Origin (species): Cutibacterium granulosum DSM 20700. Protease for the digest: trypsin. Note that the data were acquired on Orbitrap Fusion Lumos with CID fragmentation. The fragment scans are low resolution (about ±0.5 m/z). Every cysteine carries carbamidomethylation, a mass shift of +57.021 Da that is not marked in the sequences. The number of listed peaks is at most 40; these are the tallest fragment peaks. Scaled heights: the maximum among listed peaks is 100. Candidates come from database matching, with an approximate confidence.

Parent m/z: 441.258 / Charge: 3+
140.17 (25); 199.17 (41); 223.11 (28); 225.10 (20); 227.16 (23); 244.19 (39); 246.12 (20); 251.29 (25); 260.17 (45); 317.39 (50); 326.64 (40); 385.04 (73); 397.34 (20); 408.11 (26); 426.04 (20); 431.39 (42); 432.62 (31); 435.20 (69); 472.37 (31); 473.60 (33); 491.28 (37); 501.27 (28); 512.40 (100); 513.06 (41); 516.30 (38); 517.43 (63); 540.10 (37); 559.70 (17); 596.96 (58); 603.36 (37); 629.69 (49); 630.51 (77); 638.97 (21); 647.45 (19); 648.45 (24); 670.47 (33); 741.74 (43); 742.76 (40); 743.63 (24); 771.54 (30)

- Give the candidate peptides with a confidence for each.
  HLLVGAGASGGVVGK
P(correct): 85%
Other possibilities: something else, 15%

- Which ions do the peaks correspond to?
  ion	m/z
a2	223.11
b2	251.29
b12-H2O++	501.27
y6	516.30
b13++	559.70
y7	603.36
b7	648.45